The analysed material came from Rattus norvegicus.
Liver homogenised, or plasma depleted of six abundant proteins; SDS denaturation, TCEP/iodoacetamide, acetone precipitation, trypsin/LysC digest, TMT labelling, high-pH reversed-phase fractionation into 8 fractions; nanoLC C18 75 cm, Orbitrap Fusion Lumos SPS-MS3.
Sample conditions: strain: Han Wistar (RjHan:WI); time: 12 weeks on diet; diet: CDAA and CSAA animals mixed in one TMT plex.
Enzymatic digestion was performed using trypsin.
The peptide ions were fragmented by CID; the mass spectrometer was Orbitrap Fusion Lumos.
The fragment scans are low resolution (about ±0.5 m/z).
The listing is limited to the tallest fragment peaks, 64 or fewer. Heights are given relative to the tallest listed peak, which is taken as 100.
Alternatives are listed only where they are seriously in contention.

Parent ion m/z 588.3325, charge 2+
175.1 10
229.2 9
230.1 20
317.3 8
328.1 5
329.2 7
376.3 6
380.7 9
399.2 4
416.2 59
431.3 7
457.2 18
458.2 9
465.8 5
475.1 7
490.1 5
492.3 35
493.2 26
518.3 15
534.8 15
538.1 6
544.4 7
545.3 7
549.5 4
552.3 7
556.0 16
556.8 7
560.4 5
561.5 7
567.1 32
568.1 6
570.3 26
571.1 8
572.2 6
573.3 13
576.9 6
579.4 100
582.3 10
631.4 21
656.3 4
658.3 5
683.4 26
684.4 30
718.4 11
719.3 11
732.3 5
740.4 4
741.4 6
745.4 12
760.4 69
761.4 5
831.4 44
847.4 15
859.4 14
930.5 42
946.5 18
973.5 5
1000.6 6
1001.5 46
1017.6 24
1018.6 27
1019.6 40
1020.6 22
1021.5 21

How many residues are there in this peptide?
Number of residues: 9.

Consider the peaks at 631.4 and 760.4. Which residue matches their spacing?
The gap equals 129.0 and corresponds to glutamate (E), which has a residue mass of 129.0.

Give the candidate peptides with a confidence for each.
[TMT6plex]-SNSIEAVAR - 99%

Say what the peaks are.
175.1 y1+ | 317.3 b1+ | 328.1 y3-NH3+ | 399.2 y4-NH3+ | 416.2 y4+ | 431.3 b2+ | 518.3 b3+ | 545.3 y5+ | 579.4 p-H2O++ | 631.4 b4+ | 658.3 y6+ | 745.4 y7+ | 760.4 b5+ | 761.4 b5+ 13C | 831.4 b6+ | 859.4 y8+ | 930.5 b7+ | 1001.5 b8+